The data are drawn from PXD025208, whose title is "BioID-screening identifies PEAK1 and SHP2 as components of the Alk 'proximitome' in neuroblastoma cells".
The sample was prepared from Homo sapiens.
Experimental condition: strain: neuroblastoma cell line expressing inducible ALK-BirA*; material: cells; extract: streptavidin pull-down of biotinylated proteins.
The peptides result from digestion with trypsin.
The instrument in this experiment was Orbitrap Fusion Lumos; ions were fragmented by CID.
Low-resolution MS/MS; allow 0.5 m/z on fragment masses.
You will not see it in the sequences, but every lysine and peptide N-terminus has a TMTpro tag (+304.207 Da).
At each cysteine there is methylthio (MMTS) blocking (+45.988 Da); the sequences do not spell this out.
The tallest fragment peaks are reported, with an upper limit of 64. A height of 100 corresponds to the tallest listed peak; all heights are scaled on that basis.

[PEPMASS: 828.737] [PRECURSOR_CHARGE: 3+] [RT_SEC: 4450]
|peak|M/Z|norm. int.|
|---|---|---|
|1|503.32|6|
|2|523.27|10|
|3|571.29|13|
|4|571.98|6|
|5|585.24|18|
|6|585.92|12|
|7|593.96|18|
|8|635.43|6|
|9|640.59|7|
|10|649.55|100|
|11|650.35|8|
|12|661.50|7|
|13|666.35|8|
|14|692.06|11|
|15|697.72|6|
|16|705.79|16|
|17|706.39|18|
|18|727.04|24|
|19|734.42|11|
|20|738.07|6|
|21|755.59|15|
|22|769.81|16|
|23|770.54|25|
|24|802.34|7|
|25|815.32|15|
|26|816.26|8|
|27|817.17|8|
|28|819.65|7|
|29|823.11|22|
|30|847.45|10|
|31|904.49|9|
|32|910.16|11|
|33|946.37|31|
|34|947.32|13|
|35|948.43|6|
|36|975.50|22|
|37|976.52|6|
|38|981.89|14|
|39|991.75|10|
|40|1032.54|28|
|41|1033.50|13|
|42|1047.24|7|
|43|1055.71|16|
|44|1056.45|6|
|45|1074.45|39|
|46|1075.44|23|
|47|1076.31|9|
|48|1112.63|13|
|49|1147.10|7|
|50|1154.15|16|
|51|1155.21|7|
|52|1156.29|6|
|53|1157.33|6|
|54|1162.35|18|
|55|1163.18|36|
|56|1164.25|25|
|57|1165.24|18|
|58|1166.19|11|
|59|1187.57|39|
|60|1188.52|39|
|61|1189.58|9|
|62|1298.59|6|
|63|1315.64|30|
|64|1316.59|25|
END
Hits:
1) SMPNLGAGHQLQMCYQISR (high, 99%)
Modified residues: only the fixed ones; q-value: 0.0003; Source protein: Adhesion G protein-coupled receptor L2 (ADGRL2, O95490); Protein positions: 1409-1427; Taxon: Homo sapiens
Peak identities:
503.32: y4
666.35: y5
815.32: y6
946.37: y7
1074.45: y8
1187.57: y9
1315.64: y10
727.04: y11(2+)
755.59: y12(2+)
523.27: b2
734.42: b4
847.45: b5
904.49: b6
975.50: b7
1032.54: b8
649.55: b10(2+)
705.79: b11(2+)
769.81: b12(2+)
910.16: b14(2+)
991.75: b15(2+)
1055.71: b16(2+)
1056.45: y8-H2O
1298.59: y10-NH3
585.24: b9(2+) or y9-H2O(2+)
816.26: y6 M+1
947.32: y7 M+1
976.52: b7 M+1
1033.50: b8 M+1
1075.44: y8 M+1
1316.59: y10 M+1